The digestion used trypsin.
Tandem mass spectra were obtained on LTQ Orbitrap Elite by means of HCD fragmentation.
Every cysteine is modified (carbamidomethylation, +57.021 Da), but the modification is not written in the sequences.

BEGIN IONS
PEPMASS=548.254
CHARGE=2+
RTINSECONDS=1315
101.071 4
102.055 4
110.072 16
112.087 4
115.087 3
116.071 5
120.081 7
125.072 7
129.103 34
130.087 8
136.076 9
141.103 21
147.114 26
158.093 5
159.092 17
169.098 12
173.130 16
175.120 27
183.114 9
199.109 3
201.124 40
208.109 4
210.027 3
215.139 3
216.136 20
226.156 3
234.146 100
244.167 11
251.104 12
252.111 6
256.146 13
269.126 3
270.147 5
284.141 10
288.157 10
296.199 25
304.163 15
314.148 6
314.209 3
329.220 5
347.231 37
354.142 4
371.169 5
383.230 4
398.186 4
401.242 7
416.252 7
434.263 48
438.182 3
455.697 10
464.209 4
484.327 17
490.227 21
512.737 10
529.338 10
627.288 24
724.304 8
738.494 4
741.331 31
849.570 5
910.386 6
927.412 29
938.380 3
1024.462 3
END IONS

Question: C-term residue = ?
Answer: Arginine, R.

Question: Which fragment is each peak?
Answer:
  175.120 y1 +R
  304.163 y2 +E
  490.227 y4 +GE
  627.288 y5 +H
  314.148 y5²⁺
  741.331 y6 +N
  371.169 y6²⁺
  927.412 y7 +W
  464.209 y7²⁺
  1024.462 y8 +P
  512.737 y8²⁺
  169.098 b2 +AP
  158.093 y1-NH3
  724.304 y6-NH3
  910.386 y7-NH3
  455.697 y7-NH3²⁺
  141.103 a2
  398.186 internal PWN
  102.055 imm(E)
  110.072 imm(H)
  112.087 imm(R-NH3)
  159.092 imm(W)

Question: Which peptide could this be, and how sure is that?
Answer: APWNHGEER, 0.99

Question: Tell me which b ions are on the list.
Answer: b2.

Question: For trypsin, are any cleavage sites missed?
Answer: No missed sites.

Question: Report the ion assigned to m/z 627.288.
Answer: m/z 627.288 is assigned as y5, that is, the last 5 residues (HGEER), charge 1+.